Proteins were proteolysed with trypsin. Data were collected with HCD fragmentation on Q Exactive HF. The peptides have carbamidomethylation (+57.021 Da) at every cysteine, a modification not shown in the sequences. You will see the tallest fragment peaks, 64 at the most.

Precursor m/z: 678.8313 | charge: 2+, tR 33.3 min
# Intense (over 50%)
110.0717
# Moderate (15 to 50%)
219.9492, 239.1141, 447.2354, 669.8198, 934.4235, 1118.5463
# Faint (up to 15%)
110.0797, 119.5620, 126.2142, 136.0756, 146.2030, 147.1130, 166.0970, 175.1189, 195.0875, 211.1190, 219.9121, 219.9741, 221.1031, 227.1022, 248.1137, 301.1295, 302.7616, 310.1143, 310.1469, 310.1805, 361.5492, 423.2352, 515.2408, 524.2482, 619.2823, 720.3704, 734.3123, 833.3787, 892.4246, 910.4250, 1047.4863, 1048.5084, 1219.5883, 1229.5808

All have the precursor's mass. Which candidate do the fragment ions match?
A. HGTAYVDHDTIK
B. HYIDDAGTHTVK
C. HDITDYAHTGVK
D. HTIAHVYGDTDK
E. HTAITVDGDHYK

Choice E (HTAITVDGDHYK).

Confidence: 99%
Annotation: 147.1130 is y1, 310.1805 is y2, 447.2354 is y3, 619.2823 is y5, 734.3123 is y6, 833.3787 is y7, 934.4235 is y8, 1118.5463 is y10, 1219.5883 is y11, 239.1141 is b2, 310.1469 is b3, 423.2352 is b4, 910.4250 is b9, 1047.4863 is b10, 524.2482 is b10²⁺, 221.1031 is b2-H2O, 720.3704 is b7-H2O, 892.4246 is b9-H2O, 515.2408 is b10-H2O²⁺, 211.1190 is a2, 669.8198 is p-H2O²⁺, 301.1295 is internal HY, 310.1143 is internal GDH, 110.0717 is immonium H, 136.0756 is immonium Y